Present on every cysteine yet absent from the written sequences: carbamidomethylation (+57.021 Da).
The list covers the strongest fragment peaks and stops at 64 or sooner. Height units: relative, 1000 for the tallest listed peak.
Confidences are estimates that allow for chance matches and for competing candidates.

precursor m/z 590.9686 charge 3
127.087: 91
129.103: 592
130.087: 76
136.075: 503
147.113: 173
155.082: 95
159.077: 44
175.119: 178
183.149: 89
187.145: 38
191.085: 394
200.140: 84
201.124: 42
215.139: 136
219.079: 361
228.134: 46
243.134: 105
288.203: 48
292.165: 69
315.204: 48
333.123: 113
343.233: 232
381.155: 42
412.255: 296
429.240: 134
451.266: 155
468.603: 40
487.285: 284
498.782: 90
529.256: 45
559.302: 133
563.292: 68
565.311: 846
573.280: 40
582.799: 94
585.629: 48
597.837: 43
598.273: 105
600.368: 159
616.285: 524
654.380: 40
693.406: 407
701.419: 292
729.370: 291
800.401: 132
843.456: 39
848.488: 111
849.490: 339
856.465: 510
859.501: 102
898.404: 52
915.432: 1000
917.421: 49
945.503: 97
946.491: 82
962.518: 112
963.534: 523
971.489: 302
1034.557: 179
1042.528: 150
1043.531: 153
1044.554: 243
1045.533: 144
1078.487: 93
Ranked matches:
- RWEGSIADYKNYLR	near certain, 99%
PTMs: none
Formula: C80H119N23O23
Protein match: ABC transporter domain-containing protein (SMACR_05099, A0A8S8ZWU8)
Residues: 591-604
Precursor neutral mass: 1769.884 Da
Order not fixed by the main ion series: R1-G4
Assigned peaks: 175.119 y1 | 288.203 y2 | 451.266 y3 | 565.311 y4 | 693.406 y5 | 856.465 y6 | 971.489 y7 | 1042.528 y8 | 529.256 b4 | 616.285 b5 | 729.370 b6 | 800.401 b7 | 915.432 b8 | 1078.487 b9 | 598.273 b5-H2O | 898.404 b8-NH3 | 201.124 internal SI | 292.165 internal YK | 136.075 immonium Y | 1043.531 y8 isotope
Likely co-fragmented peptide: M[+15.9949]ANFTLGSPVK, charge 2, m/z 590.80; its peaks: 147.113 y1 | 219.079 b2 | 333.123 b3 | 343.233 y3 | 487.285 y5 | 600.368 y6 | 701.419 y7 | 848.488 y8

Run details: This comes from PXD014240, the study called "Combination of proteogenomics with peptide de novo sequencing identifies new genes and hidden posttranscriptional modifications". Organism(s): Sordaria macrospora. Protein cleavage by trypsin.